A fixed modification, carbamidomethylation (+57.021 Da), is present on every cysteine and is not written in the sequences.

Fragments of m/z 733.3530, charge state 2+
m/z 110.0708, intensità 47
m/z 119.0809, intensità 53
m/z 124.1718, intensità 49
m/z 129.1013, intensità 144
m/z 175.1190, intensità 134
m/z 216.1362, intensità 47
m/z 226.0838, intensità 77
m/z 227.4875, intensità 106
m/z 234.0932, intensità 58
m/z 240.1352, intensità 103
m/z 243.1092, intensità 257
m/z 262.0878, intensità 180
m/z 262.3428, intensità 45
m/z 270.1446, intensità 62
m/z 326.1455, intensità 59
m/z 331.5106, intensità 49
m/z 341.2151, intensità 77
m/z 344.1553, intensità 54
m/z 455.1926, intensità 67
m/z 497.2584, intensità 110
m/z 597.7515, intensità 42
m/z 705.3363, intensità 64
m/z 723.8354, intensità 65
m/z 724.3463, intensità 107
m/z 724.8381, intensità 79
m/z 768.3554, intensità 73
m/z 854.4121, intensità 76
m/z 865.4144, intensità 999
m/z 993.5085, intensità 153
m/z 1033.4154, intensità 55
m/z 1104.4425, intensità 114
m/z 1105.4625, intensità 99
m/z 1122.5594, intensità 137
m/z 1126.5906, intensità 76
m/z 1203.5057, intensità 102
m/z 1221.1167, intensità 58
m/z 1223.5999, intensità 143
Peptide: NQTEKPSTGAYNR - almost certain, 99%
Calculated mass: 1464.6957 Da
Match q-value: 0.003
Source protein: Leiomodin-1 (LMOD1, A4IFK3)
Observed mass: 1464.691 Da
Explained peaks:
175.1190: y1
768.3554: y7
865.4144: y8
993.5085: y9
497.2584: y9 2+
1122.5594: y10
1223.5999: y11
243.1092: b2
344.1553: b3
226.0838: b2-NH3
326.1455: b3-H2O
455.1926: b4-H2O
724.3463: precursor-H2O 2+
724.8381: precursor-NH3 2+

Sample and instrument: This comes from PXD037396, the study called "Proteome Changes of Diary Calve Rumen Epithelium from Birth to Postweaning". Material from Bos taurus was analysed. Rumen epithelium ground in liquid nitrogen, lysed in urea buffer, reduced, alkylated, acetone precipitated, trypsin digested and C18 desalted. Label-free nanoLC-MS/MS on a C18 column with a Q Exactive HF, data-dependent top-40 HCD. Experimental condition: strain: Holstein; material: rumen epithelium. Protein cleavage by trypsin. The spectra come from Q Exactive HF, and fragmentation was by HCD.